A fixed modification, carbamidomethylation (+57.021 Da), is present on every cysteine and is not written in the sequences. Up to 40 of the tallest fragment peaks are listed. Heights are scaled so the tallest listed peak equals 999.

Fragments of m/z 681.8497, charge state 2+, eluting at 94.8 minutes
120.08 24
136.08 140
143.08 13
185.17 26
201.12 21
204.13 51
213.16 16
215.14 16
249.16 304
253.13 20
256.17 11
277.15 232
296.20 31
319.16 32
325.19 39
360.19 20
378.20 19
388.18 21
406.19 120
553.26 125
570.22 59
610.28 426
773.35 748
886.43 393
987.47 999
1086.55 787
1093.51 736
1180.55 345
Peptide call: YLVTLYGFSDGK
Confidence: confident
Modifications: none
Elemental formula: C65H95N13O19
Calculated mass: 1361.6867 Da
Intensity explained: 78%
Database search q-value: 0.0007
Fragment annotation:
- 120.08: immonium F
- 136.08: immonium Y
- 185.17: int(LV-CO)
- 201.12: int(VT)
- 204.13: y2
- 213.16: int(LV)
- 215.14: int(TL)
- 249.16: a2
- 277.15: b2
- 319.16: y3
- 360.19: int(TLY-H2O)
- 378.20: int(TLY)
- 388.18: y4-H2O
- 406.19: y4
- 553.26: y5
- 610.28: y6
- 773.35: y7
- 886.43: y8
- 987.47: y9
- 1086.55: y10

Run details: The biological source of the sample is Homo sapiens. The study asks whether the tumor extracellular matrix directly educates tumor-associated macrophage phenotypes in ovarian cancer omental metastasis. Patient metastatic tissues were decellularized, and their ECM composition was profiled by ECM-focused proteomics; these profiles were grouped into ECM composition groups and related to disease score and immune cell counts. Monocytes were then cultured on the decellularized tissues. Recorded for this sample: clinical group: ovarian cancer metastasis; extract: ECM enrichment, urea solubilization, trypsin digest. The protein sample was treated with trypsin for digestion. The spectra were recorded on Q Exactive.